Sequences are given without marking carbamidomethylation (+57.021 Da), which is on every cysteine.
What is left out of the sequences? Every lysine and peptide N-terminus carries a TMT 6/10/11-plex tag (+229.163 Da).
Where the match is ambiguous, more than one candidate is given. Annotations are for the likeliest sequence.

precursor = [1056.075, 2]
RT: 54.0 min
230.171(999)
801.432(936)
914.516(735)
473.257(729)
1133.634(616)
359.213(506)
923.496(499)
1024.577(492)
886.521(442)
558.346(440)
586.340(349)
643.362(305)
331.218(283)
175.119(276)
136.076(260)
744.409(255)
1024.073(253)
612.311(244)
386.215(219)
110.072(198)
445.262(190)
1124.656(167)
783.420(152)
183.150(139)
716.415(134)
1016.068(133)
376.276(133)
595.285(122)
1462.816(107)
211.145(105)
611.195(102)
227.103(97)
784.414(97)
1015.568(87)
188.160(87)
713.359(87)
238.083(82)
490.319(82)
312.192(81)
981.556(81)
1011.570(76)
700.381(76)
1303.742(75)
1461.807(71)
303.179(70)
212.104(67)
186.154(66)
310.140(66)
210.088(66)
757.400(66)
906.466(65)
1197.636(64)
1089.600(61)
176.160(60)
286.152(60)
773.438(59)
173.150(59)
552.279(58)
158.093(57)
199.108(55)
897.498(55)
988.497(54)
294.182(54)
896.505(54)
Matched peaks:
ion	m/z
y1	175.12
y2	303.18
y10	1197.64
b1	359.21
b2	473.26
b3	586.34
b4	643.36
b5	744.41
b6	801.43
b7	914.52
b8	1011.57
b9	1124.66
y1-NH3	158.09
y2-NH3	286.15
y3-CH4SO	386.22
y5-CH4SO	612.31
y6-CH4SO	713.36
y8-CH4SO	923.50
y10-CH4SO	1133.63
y12-CH4SO	1303.74
y14-CH4SO	1461.81
b6-H2O	783.42
b7-H2O	896.51
b7-NH3	897.50
a1	331.22
a2	445.26
a3	558.35
a5	716.42
a6	773.44
a7	886.52
precursor-CH4SO^2+	1024.07
int IP-CO	183.15
int TP	199.11
int IP	211.15
int PE	227.10
int PIT-H2O	294.18
int PIT	312.19
tag ion	230.17
precursor-CH4SO^2+ 13C	1024.58
y14-CH4SO 13C	1462.82
Match: ENLGTGIPIPITPEM(ox)QR
Estimated confidence: 99%
Competing matches: none
Molecular formula: C89[13C]4H156N23[15N]O29S | Matched intensity: 83% | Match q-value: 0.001 | Protein: Nebulin (Neb, A0A571BF58) | Species: Mus musculus | Measured neutral mass: 2110.135 Da | Order taken from the database: P10-M15

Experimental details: Organism(s): Mus musculus. The sample: strain: C57BL/6 background; material: tibialis anterior muscle; health: mixed: healthy and Duchenne muscular dystrophy models; time: 16 weeks of age; multiplexed genotypes: wild type, mdx, mdx52 (3 mice each); fraction: IEF fraction 41. The proteins underwent trypsin digestion. Note that the data were acquired on Q Exactive with HCD fragmentation.